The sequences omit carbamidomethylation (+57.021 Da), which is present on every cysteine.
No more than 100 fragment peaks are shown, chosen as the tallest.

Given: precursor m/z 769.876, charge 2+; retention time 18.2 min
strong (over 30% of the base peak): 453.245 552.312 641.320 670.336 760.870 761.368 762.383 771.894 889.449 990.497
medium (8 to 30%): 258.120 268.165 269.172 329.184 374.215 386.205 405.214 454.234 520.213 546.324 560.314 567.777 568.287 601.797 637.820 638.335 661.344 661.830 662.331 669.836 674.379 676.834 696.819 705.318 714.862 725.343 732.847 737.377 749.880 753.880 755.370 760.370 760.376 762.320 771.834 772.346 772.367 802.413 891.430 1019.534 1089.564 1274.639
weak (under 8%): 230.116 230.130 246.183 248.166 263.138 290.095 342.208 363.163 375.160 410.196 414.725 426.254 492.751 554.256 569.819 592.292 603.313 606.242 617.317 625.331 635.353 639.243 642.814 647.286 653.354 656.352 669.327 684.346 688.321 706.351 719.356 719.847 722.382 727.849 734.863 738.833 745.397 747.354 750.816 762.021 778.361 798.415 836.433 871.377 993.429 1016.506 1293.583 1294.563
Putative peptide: WAFDKETDKGDVK
ID confidence: 99%
Modifications: none; Chemical formula: C69H103N17O23; Matched intensity: 27%; Backbone bonds with an ion: 10 of 12; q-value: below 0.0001; Observed mass: 1537.737 Da; Order taken from the database: K9-D11
Explained peaks: [(246.183, "y2"), (546.324, "y5"), (661.344, "y6"), (762.383, "y7"), (891.430, "y8"), (1019.534, "y9"), (567.777, "y10++"), (641.320, "y11++"), (676.834, "y12++"), (258.120, "b2"), (520.213, "b4"), (993.429, "b8"), (1293.583, "b11"), (647.286, "b11++"), (696.819, "b12++"), (688.321, "b12-NH3++"), (230.130, "a2"), (760.870, "prec-H2O++"), (761.368, "prec-NH3++")]

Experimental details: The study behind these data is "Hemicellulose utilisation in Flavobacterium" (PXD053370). Species of origin: Flavobacterium sp. F52. Conditions of this sample: strain: DSM2064 (UW101); material: whole cells; medium: minimal A medium with xyloglucan. enzyme=trypsin. Data were collected on Orbitrap Fusion.